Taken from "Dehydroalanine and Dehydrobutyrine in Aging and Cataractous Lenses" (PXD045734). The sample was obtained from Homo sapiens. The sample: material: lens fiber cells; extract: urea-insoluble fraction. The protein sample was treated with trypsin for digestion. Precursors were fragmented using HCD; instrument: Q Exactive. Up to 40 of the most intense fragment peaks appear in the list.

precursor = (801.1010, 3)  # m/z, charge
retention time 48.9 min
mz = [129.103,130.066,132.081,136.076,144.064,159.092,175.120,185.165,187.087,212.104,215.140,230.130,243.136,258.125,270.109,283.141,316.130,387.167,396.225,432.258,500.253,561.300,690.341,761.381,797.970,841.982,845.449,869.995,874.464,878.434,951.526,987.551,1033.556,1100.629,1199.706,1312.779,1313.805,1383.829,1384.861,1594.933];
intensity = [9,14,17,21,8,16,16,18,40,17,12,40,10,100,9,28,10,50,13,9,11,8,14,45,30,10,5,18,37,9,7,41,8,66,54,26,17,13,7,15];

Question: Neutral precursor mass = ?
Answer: Take the m/z, subtract 1.00728, multiply what remains by 3, and you get 2400.281 Da.

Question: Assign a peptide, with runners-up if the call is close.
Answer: AWELYGSPNALVLLIAQ(deam)EKER [very strong]

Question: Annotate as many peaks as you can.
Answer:
* 175.120 = y1 +R
* 432.258 = y3 +KE
* 561.300 = y4 +E
* 690.341 = y5 +Q(deam)
* 761.381 = y6 +A
* 874.464 = y7 +I
* 987.551 = y8 +L
* 1100.629 = y9 +L
* 1199.706 = y10 +V
* 1312.779 = y11 +L
* 1383.829 = y12 +A
* 1594.933 = y14 +PN
* 797.970 = y14++
* 869.995 = y16++ +GS
* 951.526 = y17++ +Y
* 258.125 = b2 +AW
* 387.167 = b3 +E
* 500.253 = b4 +L
* 230.130 = a2
* 212.104 = internal PN
* 215.140 = internal EL-CO
* 243.136 = internal EL
* 283.141 = internal PNA
* 316.130 = internal WE
* 396.225 = internal PNAL
* 136.076 = Y immonium
* 159.092 = W immonium

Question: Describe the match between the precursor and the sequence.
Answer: With a calculated m/z of 801.0969, the error comes to +5.1 ppm.

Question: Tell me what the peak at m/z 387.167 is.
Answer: m/z 387.167 corresponds to b3, i.e. the first 3 residues (AWE), charge 1+.

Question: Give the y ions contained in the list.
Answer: y1, y3, y4, y5, y6, y7, y8, y9, y10, y11, y12, y14, y16 and y17.

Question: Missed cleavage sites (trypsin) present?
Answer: missed=1; after K19.